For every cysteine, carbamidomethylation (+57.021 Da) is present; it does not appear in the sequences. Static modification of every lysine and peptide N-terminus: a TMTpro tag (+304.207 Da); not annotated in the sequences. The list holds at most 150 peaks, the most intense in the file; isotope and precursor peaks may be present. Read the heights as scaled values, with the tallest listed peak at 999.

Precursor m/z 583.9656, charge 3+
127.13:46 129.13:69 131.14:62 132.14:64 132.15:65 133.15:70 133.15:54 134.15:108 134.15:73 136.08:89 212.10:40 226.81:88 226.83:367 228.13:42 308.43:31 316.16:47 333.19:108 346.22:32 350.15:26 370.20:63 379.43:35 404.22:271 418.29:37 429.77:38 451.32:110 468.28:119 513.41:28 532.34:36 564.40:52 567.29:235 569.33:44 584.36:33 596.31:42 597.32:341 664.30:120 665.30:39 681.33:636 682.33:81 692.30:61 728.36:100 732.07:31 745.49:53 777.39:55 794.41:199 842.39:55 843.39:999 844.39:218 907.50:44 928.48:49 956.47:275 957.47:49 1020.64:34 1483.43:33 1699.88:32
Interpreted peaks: 843.39 -> b4+; 681.33 -> y6+; 597.32 -> b2+; 956.47 -> b5+; 404.22 -> y4+; 567.29 -> y5+; 844.39 -> b4+ M+1; 794.41 -> y7+; 664.30 -> y6-NH3+; 468.28 -> b1+; 134.15 -> reporter ion; 333.19 -> y3+; 728.36 -> b3+; 136.08 -> imm. Y; 682.33 -> y6+ M+1; 134.15 -> reporter ion; 133.15 -> reporter ion; 129.13 -> reporter ion; 132.15 -> reporter ion; 132.14 -> reporter ion; 131.14 -> reporter ion; 777.39 -> y7-NH3+; 133.15 -> reporter ion; 928.48 -> a5+; 957.47 -> b5+ M+1; 316.16 -> y3-NH3+; 127.13 -> reporter ion; 569.33 -> a2+; 907.50 -> y8+; 228.13 -> LN internal; 665.30 -> y6-NH3+ M+1
Potential peptides:
1. YEMDLLNYATGR (prob. 99%)
PTMs: only the fixed ones | Molecular formula: C71[13C]7H121N17[15N]2O24S | Precursor error: +1.2 ppm | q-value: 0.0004 | Organism: Bdellovibrio bacteriovorus | Order not shown by the fragments: T10-R12

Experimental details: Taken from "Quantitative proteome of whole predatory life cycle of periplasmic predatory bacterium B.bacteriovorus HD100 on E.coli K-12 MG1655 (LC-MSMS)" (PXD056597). The analysed material came from Bdellovibrio bacteriovorus HD100. Experimental condition: strain: HD100 and K-12 MG1655; material: cell pellet; genotype: wild type; medium: Ca/HEPES buffer. Protease: trypsin. Spectra from Orbitrap Fusion Lumos.